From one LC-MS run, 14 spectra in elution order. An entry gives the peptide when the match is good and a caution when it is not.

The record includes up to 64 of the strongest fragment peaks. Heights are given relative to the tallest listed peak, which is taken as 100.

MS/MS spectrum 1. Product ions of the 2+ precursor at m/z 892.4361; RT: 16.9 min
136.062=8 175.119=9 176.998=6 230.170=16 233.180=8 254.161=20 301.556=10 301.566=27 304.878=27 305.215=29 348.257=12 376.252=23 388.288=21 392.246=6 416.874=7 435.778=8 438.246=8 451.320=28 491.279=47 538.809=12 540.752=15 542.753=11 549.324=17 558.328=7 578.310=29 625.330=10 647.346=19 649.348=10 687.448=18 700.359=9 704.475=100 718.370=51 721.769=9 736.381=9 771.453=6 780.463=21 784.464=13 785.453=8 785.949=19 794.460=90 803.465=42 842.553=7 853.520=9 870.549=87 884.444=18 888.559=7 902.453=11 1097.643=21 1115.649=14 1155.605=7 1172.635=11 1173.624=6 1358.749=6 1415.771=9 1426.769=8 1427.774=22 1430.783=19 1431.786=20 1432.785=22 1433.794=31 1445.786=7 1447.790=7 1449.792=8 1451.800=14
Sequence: [+304.2071]-ADSAS[+79.9663]PS[+79.9663]PRK[+304.2071] (99%)
Modified residues: a TMTpro tag on the N-terminus, phosphorylation on S5, phosphorylation on S7 and a TMTpro tag on K10
Error: +0.7 ppm
Bonds covered: 6 of 9
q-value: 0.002
Taxon: Mus musculus
Order not fixed by the main ion series: S5-S7, P8-R9
Peak annotations: 305.215 (whole tag) | 348.257 (a1+) | 376.252 (b1+) | 435.778 (y5-H3PO4++) | 451.320 (y1+) | 491.279 (b2+) | 578.310 (b3+) | 649.348 (b4+) | 687.448 (y3-NH3+) | 704.475 (y3+) | 718.370 (b5-H3PO4+) | 870.549 (y5-H3PO4+)

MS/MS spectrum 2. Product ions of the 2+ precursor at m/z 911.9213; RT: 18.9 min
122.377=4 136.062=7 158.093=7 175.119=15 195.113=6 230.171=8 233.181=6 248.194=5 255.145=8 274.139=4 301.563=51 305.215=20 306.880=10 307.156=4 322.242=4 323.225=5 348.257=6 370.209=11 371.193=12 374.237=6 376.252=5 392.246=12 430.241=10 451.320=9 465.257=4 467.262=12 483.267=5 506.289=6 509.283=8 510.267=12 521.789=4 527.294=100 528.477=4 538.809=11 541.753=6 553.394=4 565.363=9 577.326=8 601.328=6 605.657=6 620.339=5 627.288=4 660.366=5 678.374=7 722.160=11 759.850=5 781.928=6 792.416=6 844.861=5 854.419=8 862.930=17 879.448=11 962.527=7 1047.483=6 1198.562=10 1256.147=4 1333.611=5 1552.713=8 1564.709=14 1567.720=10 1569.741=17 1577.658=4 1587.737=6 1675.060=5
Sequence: [+304.2071]-SNATNSSYS[+79.9663]PPTGR (85%); alternatively [+304.2071]-SNATNSS[+79.9663]YSPPTGR (10%)
Positional isomers that this scan does not fully resolve.
Modified residues: a TMTpro tag on the N-terminus and phosphorylation on S9
Error: +3.4 ppm
Bonds covered: 9 of 13
Taxon: Mus musculus
Order not fixed by the main ion series: S7-S9, P11-G13
Peak annotations under the best match: 158.093 (y1-NH3+) | 175.119 (y1+) | 305.215 (whole tag) | 392.246 (b1+) | 430.241 (y4+) | 506.289 (b2+) | 509.283 (y5-H2O+) | 510.267 (y5-NH3+) | 527.294 (y5+) | 577.326 (b3+) | 660.366 (b4-H2O+) | 678.374 (b4+) | 792.416 (b5+) | 862.930 (parent-H3PO4++) | 879.448 (b6+) | 1047.483 (y10-H3PO4+) | 1198.562 (b9-H3PO4+) | 1333.611 (y13-H3PO4+)

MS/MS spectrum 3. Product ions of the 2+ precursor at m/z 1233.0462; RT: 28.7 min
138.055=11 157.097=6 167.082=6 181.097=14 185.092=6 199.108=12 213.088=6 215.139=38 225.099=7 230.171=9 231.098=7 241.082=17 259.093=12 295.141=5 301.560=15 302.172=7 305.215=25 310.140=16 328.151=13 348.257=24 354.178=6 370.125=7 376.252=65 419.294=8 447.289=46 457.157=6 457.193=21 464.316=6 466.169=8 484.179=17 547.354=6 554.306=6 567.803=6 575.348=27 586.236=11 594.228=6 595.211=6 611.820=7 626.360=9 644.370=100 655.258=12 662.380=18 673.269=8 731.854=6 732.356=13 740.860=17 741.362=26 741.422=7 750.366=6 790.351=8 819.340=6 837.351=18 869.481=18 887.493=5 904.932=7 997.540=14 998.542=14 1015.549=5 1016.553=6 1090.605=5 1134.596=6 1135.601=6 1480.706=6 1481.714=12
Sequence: [+304.2071]-AAQSPQQHS[+79.9663]SGDPTEEESPV (50%); alternatively [+304.2071]-AAQSPQQHSS[+79.9663]GDPTEEESPV (30%); alternatively [+304.2071]-AAQS[+79.9663]PQQHSSGDPTEEESPV (15%)
Positional isomers that this scan does not fully resolve.
Taxon: Mus musculus
Peak annotations under the best match: 157.097 (int. SP-CO) | 167.082 (int. SP-H2O) | 181.097 (int. PT-H2O) | 185.092 (int. SP) | 199.108 (int. PT) | 213.088 (int. DP) | 215.139 (y2+) | 231.098 (int. TE) | 241.082 (int. EE-H2O) | 259.093 (int. EE) | 302.172 (y3+) | 305.215 (whole tag) | 310.140 (int. PTE-H2O) | 328.151 (int. PTE) | 348.257 (a1+) | 354.178 (int. PQQ) | 376.252 (b1+) | 419.294 (a2+) | 447.289 (b2+) | 457.193 (int. PTEE) | 547.354 (a3+) | 575.348 (b3+) | 586.236 (int. PTEEE) | 644.370 (b4-H2O+) | 662.380 (b4+) | 673.269 (int. PTEEES) | 740.860 (b12-H3PO4++) | 741.362 (b12-H3PO4++ 13C) | 741.422 (b5-H2O+) | 790.351 (y7+) | 869.481 (b6-H2O+) | 887.493 (b6+) | 997.540 (b7-H2O+) | 998.542 (b7-H2O+ 13C) | 1015.549 (b7+) | 1016.553 (b7+ 13C) | 1134.596 (b8-H2O+) | 1135.601 (b8-H2O+ 13C) | 1480.706 (b12-H3PO4+)

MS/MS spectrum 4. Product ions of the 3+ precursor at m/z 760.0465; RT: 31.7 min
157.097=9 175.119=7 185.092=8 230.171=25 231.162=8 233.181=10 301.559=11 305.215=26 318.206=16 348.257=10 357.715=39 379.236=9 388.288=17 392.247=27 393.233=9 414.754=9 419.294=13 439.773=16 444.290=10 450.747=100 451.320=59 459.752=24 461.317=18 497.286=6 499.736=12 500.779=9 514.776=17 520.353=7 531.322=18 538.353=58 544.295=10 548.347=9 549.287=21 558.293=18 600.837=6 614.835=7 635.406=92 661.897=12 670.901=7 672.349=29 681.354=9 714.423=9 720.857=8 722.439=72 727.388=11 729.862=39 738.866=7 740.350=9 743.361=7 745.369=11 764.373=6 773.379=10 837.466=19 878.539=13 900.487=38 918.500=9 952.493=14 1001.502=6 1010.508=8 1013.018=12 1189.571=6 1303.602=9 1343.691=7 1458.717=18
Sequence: [+304.2071]-RSPS[+79.9663]ADQSLDDSPSK[+304.2071] (99%)
Modified residues: a TMTpro tag on the N-terminus, phosphorylation on S4 and a TMTpro tag on K15
Error: +1.8 ppm
Bonds covered: 9 of 14
Taxon: Mus musculus
Order not fixed by the main ion series: P3-D6, Q7-L9
Peak annotations: 157.097 (int. SP-CO) | 185.092 (int. SP) | 231.162 (b1++) | 305.215 (whole tag) | 318.206 (y3++) | 357.715 (b4-H3PO4++) | 393.233 (b5-H3PO4++) | 450.747 (b6-H3PO4++) | 451.320 (y1+) | 461.317 (b1+) | 499.736 (b6++) | 514.776 (b7-H3PO4++) | 520.353 (a2+) | 531.322 (b2-NH3+) | 538.353 (y2+) | 548.347 (b2+) | 558.293 (b8-H3PO4++) | 614.835 (b9-H3PO4++) | 635.406 (y3+) | 672.349 (b10-H3PO4++) | 714.423 (b4-H3PO4+) | 722.439 (y4+) | 727.388 (parent-H3PO4+++) | 729.862 (b11-H3PO4++) | 773.379 (b12-H3PO4++) | 837.466 (y5+) | 900.487 (b6-H3PO4+) | 952.493 (y6+) | 1343.691 (b10-H3PO4+) | 1458.717 (b11-H3PO4+)

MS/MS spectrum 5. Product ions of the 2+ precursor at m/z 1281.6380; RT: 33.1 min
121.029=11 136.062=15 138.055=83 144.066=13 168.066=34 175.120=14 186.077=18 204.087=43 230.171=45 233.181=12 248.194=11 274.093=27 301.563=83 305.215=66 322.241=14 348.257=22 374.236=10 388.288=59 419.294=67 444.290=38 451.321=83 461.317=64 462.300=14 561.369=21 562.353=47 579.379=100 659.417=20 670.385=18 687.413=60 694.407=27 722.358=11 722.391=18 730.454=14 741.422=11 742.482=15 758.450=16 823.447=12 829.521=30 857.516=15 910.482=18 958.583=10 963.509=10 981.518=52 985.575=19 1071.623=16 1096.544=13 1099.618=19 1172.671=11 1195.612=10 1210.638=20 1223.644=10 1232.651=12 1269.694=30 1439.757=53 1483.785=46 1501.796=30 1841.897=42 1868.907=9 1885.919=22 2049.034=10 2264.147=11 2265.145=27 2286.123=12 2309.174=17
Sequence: [+304.2071]-RPEAVQNTS[+79.9663]VDASEDQK[+304.2071] (85%); alternatively [+304.2071]-RPEAVQNT[+79.9663]SVDASEDQK[+304.2071] (10%)
Positional isomers that this scan does not fully resolve.
Modified residues: a TMTpro tag on the N-terminus, phosphorylation on S9 and a TMTpro tag on K17
Error: -0.2 ppm
Bonds covered: 14 of 16
Order not fixed by the main ion series: P2-E3, T8-S9
Peak annotations under the best match: 305.215 (whole tag) | 451.321 (y1+) | 461.317 (b1+) | 561.369 (y2-H2O+) | 562.353 (y2-NH3+) | 579.379 (y2+) | 659.417 (a3+) | 670.385 (b3-NH3+) | 687.413 (b3+) | 694.407 (y3+) | 730.454 (a4+) | 741.422 (b4-NH3+) | 758.450 (b4+) | 823.447 (y4+) | 829.521 (a5+) | 857.516 (b5+) | 910.482 (y5+) | 963.509 (y6-H2O+) | 981.518 (y6+) | 985.575 (b6+) | 1071.623 (a7+) | 1096.544 (y7+) | 1099.618 (b7+) | 1195.612 (y8+) | 1232.651 (parent-H3PO4++) | 1269.694 (b9-H3PO4+) | 1483.785 (b11-H3PO4+) | 1885.919 (b15-H3PO4+)

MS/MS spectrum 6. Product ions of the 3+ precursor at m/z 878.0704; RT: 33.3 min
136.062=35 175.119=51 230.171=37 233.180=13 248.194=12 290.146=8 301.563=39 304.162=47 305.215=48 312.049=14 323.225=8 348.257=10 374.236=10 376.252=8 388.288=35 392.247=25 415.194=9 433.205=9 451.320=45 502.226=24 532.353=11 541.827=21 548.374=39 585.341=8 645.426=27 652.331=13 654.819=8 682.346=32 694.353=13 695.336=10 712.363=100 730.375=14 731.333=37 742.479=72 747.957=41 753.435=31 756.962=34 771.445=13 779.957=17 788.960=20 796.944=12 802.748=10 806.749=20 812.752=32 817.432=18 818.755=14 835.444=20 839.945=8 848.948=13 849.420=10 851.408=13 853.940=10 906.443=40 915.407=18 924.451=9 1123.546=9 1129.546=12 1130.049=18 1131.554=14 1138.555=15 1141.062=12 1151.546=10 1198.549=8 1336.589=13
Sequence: [+304.2071]-SGSNK[+304.2071]SS[+79.9663]YEGHPLS[+79.9663]EER (60%); alternatively [+304.2071]-SGSNK[+304.2071]SSY[+79.9663]EGHPLS[+79.9663]EER (25%); alternatively [+304.2071]-SGSNK[+304.2071]S[+79.9663]SYEGHPLS[+79.9663]EER (10%)
Positional isomers that this scan does not fully resolve.
Taxon: Mus musculus
Peak annotations under the best match: 175.119 (y1+) | 304.162 (y2+) | 305.215 (whole tag) | 392.247 (b1+) | 415.194 (y3-H2O+) | 433.205 (y3+) | 502.226 (y4-H3PO4+) | 541.827 (b5++) | 585.341 (b6++) | 712.363 (y6-H3PO4+) | 849.420 (y7-H3PO4+) | 906.443 (y8-H3PO4+) | 1198.549 (y10-H3PO4+)

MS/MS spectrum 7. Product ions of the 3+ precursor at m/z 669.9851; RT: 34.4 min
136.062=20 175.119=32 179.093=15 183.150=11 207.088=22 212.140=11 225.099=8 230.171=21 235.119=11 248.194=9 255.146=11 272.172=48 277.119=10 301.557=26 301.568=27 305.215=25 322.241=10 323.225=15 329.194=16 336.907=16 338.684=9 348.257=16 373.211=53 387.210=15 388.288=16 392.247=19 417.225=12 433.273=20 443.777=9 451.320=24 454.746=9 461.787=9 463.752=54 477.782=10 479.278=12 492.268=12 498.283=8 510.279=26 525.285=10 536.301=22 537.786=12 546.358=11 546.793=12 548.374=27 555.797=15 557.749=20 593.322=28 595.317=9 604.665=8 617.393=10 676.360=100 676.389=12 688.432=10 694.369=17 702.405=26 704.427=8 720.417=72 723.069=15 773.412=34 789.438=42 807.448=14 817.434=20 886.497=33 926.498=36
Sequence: [+304.2071]-SSGGT[+79.9663]PLHS[+79.9663]PLHTPR (95%)
Modified residues: a TMTpro tag on the N-terminus, phosphorylation on T5 and phosphorylation on S9
Error: +1.7 ppm
Bonds covered: 8 of 14
Taxon: Mus musculus
Order not fixed by the main ion series: T5-S9, P10-L11, H12-T13
Peak annotations: 175.119 (y1+) | 255.146 (y2-NH3+) | 272.172 (y2+) | 305.215 (whole tag) | 392.247 (b1+) | 463.752 (y8-H3PO4++) | 479.278 (b2+) | 492.268 (y4-H2O+) | 510.279 (y4+) | 536.301 (b3+) | 593.322 (b4+) | 676.360 (b5-H3PO4+) | 702.405 (y6-H2O+) | 720.417 (y6+) | 773.412 (b6-H3PO4+) | 789.438 (y7-H3PO4+) | 886.497 (b7-H3PO4+) | 926.498 (y8-H3PO4+)

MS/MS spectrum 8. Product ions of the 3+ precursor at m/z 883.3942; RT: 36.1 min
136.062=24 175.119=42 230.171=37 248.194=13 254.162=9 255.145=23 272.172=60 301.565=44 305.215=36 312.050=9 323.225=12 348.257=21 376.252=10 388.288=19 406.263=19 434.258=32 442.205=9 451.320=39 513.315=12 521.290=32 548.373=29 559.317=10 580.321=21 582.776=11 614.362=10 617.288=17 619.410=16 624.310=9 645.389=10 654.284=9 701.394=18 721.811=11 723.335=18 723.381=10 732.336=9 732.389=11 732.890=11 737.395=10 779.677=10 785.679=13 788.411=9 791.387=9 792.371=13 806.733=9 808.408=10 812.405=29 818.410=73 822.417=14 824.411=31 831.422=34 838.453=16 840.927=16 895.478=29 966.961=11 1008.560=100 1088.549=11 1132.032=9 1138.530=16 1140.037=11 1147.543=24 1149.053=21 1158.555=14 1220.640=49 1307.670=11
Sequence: [+304.2071]-TNS[+79.9663]SDS[+79.9663]ERSPDLGHSTQIPR (40%); alternatively [+304.2071]-TNSS[+79.9663]DS[+79.9663]ERSPDLGHSTQIPR (25%); alternatively [+304.2071]-TNSS[+79.9663]DSERS[+79.9663]PDLGHSTQIPR (15%); alternatively [+304.2071]-TNS[+79.9663]SDSERS[+79.9663]PDLGHSTQIPR (10%)
Positional isomers that this scan does not fully resolve.
Taxon: Mus musculus
Peak annotations under the best match: 175.119 (y1+) | 254.162 (y2-H2O+) | 255.145 (y2-NH3+) | 272.172 (y2+) | 305.215 (whole tag) | 406.263 (b1+) | 513.315 (y4+) | 614.362 (y5+) | 701.394 (y6+) | 723.381 (y13-H2O++) | 732.389 (y13++) | 732.890 (y13++ 13C) | 791.387 (b5-H3PO4+) | 831.422 (y15-H3PO4++) | 838.453 (y7+) | 895.478 (y8+) | 1008.560 (y9+) | 1220.640 (y11+) | 1307.670 (y12+)

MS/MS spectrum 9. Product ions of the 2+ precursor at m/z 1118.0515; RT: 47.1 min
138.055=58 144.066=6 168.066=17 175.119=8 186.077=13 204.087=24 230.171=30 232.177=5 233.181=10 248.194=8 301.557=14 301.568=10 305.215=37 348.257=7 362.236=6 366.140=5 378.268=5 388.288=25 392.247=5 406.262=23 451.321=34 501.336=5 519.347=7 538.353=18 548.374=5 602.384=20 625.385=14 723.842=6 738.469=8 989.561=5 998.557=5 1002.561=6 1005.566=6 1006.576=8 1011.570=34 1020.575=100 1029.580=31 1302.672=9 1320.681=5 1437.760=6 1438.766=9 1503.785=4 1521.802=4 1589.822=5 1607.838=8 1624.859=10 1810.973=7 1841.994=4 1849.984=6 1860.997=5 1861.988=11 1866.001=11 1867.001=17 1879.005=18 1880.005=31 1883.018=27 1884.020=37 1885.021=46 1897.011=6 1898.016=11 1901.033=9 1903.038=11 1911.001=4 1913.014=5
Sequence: [+304.2071]-TLT[+79.9663]SGSRES[+79.9663]NISSK[+304.2071] (50%); alternatively [+304.2071]-TLT[+79.9663]S[+79.9663]GSRESNISSK[+304.2071] (25%); alternatively [+304.2071]-TLT[+79.9663]SGS[+79.9663]RESNISSK[+304.2071] (20%)
Positional isomers that this scan does not fully resolve.
Taxon: Mus musculus
Peak annotations under the best match: 305.215 (whole tag) | 378.268 (a1+) | 406.262 (b1+) | 451.321 (y1+) | 501.336 (b2-H2O+) | 519.347 (b2+) | 538.353 (y2+) | 602.384 (b3-H3PO4+) | 625.385 (y3+) | 738.469 (y4+) | 1437.760 (y11-H3PO4+) | 1438.766 (y11-H3PO4+ 13C)

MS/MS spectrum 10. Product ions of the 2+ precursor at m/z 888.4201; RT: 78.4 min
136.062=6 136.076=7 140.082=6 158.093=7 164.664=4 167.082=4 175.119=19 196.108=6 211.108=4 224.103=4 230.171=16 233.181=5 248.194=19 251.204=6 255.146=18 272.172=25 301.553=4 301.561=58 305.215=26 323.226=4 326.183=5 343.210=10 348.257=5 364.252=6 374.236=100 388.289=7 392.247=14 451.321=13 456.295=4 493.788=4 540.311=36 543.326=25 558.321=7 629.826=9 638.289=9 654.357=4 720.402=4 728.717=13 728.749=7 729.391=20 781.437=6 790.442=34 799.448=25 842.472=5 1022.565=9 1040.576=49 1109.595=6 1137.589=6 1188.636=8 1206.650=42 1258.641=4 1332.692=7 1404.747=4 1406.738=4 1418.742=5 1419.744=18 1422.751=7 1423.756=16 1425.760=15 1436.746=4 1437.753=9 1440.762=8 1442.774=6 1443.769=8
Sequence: [+304.2071]-S[+79.9663]PS[+79.9663]PTLGESLAPR (95%)
Modified residues: a TMTpro tag on the N-terminus, phosphorylation on S1 and phosphorylation on S3
Error: +1.6 ppm
Bonds covered: 8 of 12
Taxon: Mus musculus
Order not fixed by the main ion series: S1-S3, P4-T5, G7-E8
Peak annotations: 158.093 (y1-NH3+) | 175.119 (y1+) | 255.146 (y2-NH3+) | 272.172 (y2+) | 305.215 (whole tag) | 326.183 (y3-NH3+) | 343.210 (y3+) | 456.295 (y4+) | 543.326 (y5+) | 638.289 (b3-H3PO4+) | 654.357 (y6-H2O+) | 729.391 (y7+) | 842.472 (y8+) | 1022.565 (y10-H2O+) | 1040.576 (y10+) | 1109.595 (y11-H3PO4+) | 1206.650 (y12-H3PO4+)

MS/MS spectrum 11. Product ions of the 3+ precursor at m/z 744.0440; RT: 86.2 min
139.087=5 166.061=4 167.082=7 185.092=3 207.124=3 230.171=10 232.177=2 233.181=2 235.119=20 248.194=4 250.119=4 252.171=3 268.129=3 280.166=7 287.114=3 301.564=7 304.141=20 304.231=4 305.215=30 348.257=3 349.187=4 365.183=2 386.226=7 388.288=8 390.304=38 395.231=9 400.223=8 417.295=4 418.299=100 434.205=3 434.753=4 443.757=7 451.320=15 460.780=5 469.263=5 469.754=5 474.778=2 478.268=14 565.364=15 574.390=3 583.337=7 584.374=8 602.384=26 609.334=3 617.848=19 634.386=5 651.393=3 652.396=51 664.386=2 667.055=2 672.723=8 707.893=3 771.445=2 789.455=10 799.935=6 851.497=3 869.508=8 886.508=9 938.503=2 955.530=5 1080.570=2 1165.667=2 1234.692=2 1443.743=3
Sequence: [+304.2071]-LPSPTS[+79.9663]PLS[+79.9663]PHSNK[+304.2071] (85%); alternatively [+304.2071]-LPSPT[+79.9663]SPLS[+79.9663]PHSNK[+304.2071] (10%)
Positional isomers that this scan does not fully resolve.
Modified residues: a TMTpro tag on the N-terminus, phosphorylation on S6, phosphorylation on S9 and a TMTpro tag on K14
Error: +0.4 ppm
Bonds covered: 7 of 13
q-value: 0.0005
Taxon: Mus musculus
Order not fixed by the main ion series: P2-S3, P4-S9
Peak annotations under the best match: 167.082 (int. PS-H2O) | 185.092 (int. PS) | 207.124 (int. PH-CO) | 235.119 (int. PH) | 305.215 (whole tag) | 386.226 (y4-H2O++) | 390.304 (a1+) | 395.231 (y4++) | 418.299 (b1+) | 434.753 (y5-H2O++) | 443.757 (y5++) | 451.320 (y1+) | 478.268 (y6-H3PO4++) | 565.364 (y2+) | 574.390 (a3+) | 583.337 (y8-H3PO4++) | 584.374 (b3-H2O+) | 602.384 (b3+) | 634.386 (y3-H2O+) | 652.396 (y3+) | 771.445 (y4-H2O+) | 789.455 (y4+) | 869.508 (b6-H3PO4+) | 886.508 (y5+) | 955.530 (y6-H3PO4+) | 1165.667 (y8-H3PO4+)

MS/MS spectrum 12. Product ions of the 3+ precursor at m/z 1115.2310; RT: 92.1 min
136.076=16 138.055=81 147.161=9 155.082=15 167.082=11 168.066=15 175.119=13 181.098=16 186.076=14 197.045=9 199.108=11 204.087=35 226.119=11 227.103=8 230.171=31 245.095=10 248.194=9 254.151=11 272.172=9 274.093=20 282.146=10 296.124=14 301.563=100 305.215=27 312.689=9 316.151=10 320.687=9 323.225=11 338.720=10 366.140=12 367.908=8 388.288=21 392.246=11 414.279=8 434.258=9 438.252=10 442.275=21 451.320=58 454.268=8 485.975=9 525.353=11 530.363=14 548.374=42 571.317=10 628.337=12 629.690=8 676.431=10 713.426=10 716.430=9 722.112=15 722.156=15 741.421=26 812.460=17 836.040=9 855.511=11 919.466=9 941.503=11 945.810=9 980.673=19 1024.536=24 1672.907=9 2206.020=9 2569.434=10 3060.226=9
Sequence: [+304.2071]-HEGLAET[+79.9663]PETSPESLSFS[+79.9663]PK[+304.2071]K[+304.2071] (55%); alternatively [+304.2071]-HEGLAETPETS[+79.9663]PESLSFS[+79.9663]PK[+304.2071]K[+304.2071] (30%); alternatively [+304.2071]-HEGLAETPET[+79.9663]SPESLSFS[+79.9663]PK[+304.2071]K[+304.2071] (5%)
Positional isomers that this scan does not fully resolve.
Taxon: Mus musculus
Peak annotations under the best match: 305.215 (whole tag) | 414.279 (a1+) | 442.275 (b1+) | 451.320 (y1+) | 525.353 (y4-H3PO4++) | 571.317 (b2+) | 628.337 (b3+) | 713.426 (a4+) | 741.421 (b4+) | 812.460 (b5+) | 855.511 (y10-H3PO4++) | 941.503 (b6+) | 980.673 (y3+) | 1024.536 (b7-H3PO4+)

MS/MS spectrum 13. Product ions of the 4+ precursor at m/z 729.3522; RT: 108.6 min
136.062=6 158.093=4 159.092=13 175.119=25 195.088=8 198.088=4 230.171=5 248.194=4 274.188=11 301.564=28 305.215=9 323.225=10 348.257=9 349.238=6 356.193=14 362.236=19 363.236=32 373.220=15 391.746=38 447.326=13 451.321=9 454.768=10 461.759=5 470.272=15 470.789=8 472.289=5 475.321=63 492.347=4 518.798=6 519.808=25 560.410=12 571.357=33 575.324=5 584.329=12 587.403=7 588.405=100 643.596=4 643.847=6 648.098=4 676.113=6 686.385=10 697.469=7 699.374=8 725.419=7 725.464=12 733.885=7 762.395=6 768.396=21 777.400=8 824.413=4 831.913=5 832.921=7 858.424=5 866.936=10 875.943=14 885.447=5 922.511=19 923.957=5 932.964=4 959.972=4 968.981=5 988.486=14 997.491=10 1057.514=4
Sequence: [+304.2071]-GLLHGWS[+79.9663]QSS[+79.9663]TEEVPRDVVPTR (75%); alternatively [+304.2071]-GLLHGWSQS[+79.9663]S[+79.9663]TEEVPRDVVPTR (10%); alternatively [+304.2071]-GLLHGWS[+79.9663]QS[+79.9663]STEEVPRDVVPTR (5%)
Positional isomers that this scan does not fully resolve.
Taxon: Mus musculus
Peak annotations under the best match: 158.093 (y1-NH3+) | 159.092 (immonium W) | 175.119 (y1+) | 195.088 (int. HG) | 305.215 (whole tag) | 356.193 (y3-NH3+) | 362.236 (b1+) | 363.236 (b4++) | 373.220 (y3+) | 391.746 (b5++) | 447.326 (a2+) | 461.759 (y8-NH3++) | 470.272 (y8++) | 472.289 (y4+) | 475.321 (b2+) | 519.808 (y9++) | 560.410 (a3+) | 571.357 (y5+) | 575.324 (y10-H2O++) | 584.329 (y10++) | 588.405 (b3+) | 686.385 (y6+) | 697.469 (a4+) | 699.374 (y12++) | 725.464 (b4+) | 733.885 (y13-H3PO4++) | 777.400 (y14-H3PO4++) | 922.511 (y8-NH3+)

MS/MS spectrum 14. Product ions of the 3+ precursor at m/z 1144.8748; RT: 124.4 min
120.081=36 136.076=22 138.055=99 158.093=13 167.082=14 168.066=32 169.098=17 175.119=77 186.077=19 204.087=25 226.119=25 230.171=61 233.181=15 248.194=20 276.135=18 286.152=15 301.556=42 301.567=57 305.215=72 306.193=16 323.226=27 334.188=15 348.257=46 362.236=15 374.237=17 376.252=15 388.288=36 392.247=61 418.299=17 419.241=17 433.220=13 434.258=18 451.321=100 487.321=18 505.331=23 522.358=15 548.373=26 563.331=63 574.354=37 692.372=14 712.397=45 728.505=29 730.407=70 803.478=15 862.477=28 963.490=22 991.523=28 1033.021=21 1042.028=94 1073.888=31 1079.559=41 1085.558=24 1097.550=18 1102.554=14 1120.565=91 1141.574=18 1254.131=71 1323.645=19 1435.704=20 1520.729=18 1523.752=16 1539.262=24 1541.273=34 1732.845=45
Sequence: [+304.2071]-SLS[+79.9663]SS[+79.9663]PQAQPPRPAELSDEEVAELFQR (75%); alternatively [+304.2071]-SLS[+79.9663]S[+79.9663]SPQAQPPRPAELSDEEVAELFQR (10%); alternatively [+304.2071]-SLSS[+79.9663]S[+79.9663]PQAQPPRPAELSDEEVAELFQR (10%)
Positional isomers that this scan does not fully resolve.
Taxon: Mus musculus
Peak annotations under the best match: 120.081 (immonium F) | 158.093 (y1-NH3+) | 175.119 (y1+) | 286.152 (y2-NH3+) | 305.215 (whole tag) | 392.247 (b1+) | 433.220 (y3-NH3+) | 487.321 (b2-H2O+) | 505.331 (b2+) | 563.331 (y4+) | 574.354 (b3-H3PO4+) | 692.372 (y5+) | 862.477 (y7+) | 991.523 (y8+) | 1033.021 (y18-H2O++) | 1042.028 (y18++) | 1097.550 (y19-NH3++) | 1102.554 (y9-H2O+) | 1120.565 (y9+) | 1141.574 (y20++) | 1254.131 (y22++) | 1435.704 (y12+) | 1732.845 (y15+)

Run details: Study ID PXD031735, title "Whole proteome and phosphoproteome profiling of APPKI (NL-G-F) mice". Species of origin: Mus musculus. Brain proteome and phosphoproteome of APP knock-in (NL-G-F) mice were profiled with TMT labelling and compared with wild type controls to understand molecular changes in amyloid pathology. Conditions of this sample: material: brain. For digestion, trypsin was used. The peptide ions were fragmented by HCD; the mass spectrometer was Q Exactive HF.